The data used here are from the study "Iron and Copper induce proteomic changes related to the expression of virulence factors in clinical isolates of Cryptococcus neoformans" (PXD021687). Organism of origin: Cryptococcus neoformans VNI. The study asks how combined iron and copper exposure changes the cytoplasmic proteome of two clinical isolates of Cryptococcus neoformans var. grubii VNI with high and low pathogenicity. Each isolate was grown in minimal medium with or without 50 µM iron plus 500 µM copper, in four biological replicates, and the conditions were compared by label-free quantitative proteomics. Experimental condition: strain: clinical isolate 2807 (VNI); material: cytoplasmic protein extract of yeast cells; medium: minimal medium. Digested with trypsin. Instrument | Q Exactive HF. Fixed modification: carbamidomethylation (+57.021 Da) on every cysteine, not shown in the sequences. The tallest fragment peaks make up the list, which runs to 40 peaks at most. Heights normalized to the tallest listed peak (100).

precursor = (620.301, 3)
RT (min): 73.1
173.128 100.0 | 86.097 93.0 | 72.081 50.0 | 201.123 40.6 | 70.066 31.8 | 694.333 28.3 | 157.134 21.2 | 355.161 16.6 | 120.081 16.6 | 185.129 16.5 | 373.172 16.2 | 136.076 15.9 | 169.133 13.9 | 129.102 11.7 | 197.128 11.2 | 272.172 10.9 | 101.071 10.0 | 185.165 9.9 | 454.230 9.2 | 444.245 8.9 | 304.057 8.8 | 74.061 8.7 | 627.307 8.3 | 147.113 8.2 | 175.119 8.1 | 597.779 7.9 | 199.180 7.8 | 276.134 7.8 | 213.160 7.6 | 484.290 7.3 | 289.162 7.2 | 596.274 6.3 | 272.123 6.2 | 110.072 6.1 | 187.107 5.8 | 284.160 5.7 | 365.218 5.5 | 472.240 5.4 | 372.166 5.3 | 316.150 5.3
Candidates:
#1 TVDGVPVSVDFSTHEGGR	good, 90%
Molecular formula: C79H123N23O29 | Explained intensity: 61% | Source protein: Protein-vacuolar targeting-related protein (CNAG_02107, J9VMK0) | Position in protein: 216-233 | Precursor neutral mass: 1857.881 Da | Residues whose order the peaks leave open: T1-V2, P6-V7, S8-E15
Assignments:
173.128 → a2
72.081 → V immonium
201.123 → b2
70.066 → P immonium
694.333 → y13++
355.161 → b4-H2O
120.081 → F immonium
373.172 → b4
169.133 → internal VP-CO
197.128 → internal VP
454.230 → b5-H2O
444.245 → a5
74.061 → a1
175.119 → y1
289.162 → y3
596.274 → y11++
272.123 → internal VDG
110.072 → H immonium
187.107 → internal VS
284.160 → internal PVS
472.240 → b5
316.150 → b3